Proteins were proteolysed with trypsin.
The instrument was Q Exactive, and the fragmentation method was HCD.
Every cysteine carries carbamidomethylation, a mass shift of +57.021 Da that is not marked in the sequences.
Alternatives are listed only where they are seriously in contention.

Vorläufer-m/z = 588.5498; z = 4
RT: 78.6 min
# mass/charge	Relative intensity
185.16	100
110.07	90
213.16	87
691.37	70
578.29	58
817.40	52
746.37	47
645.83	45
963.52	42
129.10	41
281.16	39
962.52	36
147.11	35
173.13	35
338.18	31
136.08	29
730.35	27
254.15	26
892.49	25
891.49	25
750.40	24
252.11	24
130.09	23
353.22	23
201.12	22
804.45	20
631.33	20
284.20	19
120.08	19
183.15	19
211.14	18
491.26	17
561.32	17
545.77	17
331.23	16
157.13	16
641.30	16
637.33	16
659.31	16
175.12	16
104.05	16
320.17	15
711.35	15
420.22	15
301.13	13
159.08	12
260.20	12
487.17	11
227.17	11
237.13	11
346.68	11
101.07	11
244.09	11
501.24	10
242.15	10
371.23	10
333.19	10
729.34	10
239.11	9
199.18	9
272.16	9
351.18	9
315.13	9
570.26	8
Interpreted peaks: 147.11 y1, 260.20 y2, 331.23 y3, 631.33 y6, 746.37 y7, 817.40 y8, 201.12 b2, 338.18 b3, 501.24 b4, 659.31 b6, 730.35 b7, 645.83 b12++, 711.35 b13++, 129.10 y1-H2O, 130.09 y1-NH3, 729.34 y7-NH3, 320.17 b3-H2O, 570.26 b5-H2O, 641.30 b6-H2O, 637.33 b12-NH3++, 173.13 a2, 244.09 internal AN[+0.9840]G, 315.13 internal NEA, 351.18 internal VHN, 353.22 internal AAPI, 104.05 M immonium, 110.07 H immonium, 136.08 Y immonium
Peptide call: VTHYSAAPIVHNMIAN[+0.9840]GNEALK (good, 95%)
PTMs: deamidation on N16
Formula: C103H163N29O32S
Theoretical neutral mass: 2350.1740 Da